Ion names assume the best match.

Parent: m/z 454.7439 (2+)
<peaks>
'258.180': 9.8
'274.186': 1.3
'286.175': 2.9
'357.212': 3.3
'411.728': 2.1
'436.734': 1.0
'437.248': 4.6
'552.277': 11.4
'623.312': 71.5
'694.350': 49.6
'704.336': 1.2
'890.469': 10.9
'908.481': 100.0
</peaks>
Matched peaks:
m/z 274.186: y2
m/z 437.248: y3
m/z 552.277: y4
m/z 623.312: y5
m/z 694.350: y6
m/z 286.175: b2
m/z 357.212: b3
m/z 258.180: a2
m/z 908.481: parent
Call: K[+86.0368]AADYVR [highly likely, 90%]
Modifications: hydroxyisobutyrylation on K1
Intensity explained: 94%
Bonds covered: 5 of 6
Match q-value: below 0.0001
Protein match: Mitochondrial pyruvate carrier 1 (Mpc1, P63030)
Position in protein: 8-14
Measured neutral mass: 907.473 Da

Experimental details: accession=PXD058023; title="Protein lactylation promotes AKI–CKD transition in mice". The sample comes from Mus musculus. Sample conditions: material: kidney. The digest was prepared with trypsin. The mass spectrometer used for acquisition was timsTOF Pro. These are deconvoluted peaks, so an ion of higher charge, the precursor included, can appear at its 1+ m/z.